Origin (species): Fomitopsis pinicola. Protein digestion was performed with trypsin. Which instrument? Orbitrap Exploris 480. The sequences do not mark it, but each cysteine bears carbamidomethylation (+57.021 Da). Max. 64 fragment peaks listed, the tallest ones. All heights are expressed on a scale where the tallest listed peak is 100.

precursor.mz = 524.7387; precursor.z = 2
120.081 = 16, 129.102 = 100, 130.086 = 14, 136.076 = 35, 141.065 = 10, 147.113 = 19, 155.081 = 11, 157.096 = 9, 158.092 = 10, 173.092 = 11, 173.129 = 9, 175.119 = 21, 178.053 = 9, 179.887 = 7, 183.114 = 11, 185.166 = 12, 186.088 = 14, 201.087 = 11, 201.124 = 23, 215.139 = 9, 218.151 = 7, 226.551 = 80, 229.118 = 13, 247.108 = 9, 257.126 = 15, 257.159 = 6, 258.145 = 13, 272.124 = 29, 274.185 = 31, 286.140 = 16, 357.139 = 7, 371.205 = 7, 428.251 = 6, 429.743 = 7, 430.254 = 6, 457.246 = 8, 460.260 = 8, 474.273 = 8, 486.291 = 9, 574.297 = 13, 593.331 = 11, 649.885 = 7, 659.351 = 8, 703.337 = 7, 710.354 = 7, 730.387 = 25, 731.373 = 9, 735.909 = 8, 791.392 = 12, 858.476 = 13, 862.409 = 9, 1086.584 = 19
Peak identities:
immonium Y	136.08
y(1)-NH3	158.09
y(1)	175.12
a(2)	247.11
y(2)-NH3	257.16
y(2)	274.19
y(3)-H2O	371.21
y(4)	460.26
y(5)	574.30
y(6)	703.34
Best hit: (pyro)-QYAENADVR, probability 0.99
Cleavages seen: 5 of 8
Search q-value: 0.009
Another precursor seems to contribute: VGDIVDIKANAAQQK (3+, m/z 523.96): y(1) 147.11, b(2) 157.10, b(3) 272.12, y(6) 659.35, y(7) 730.39, y(8) 858.48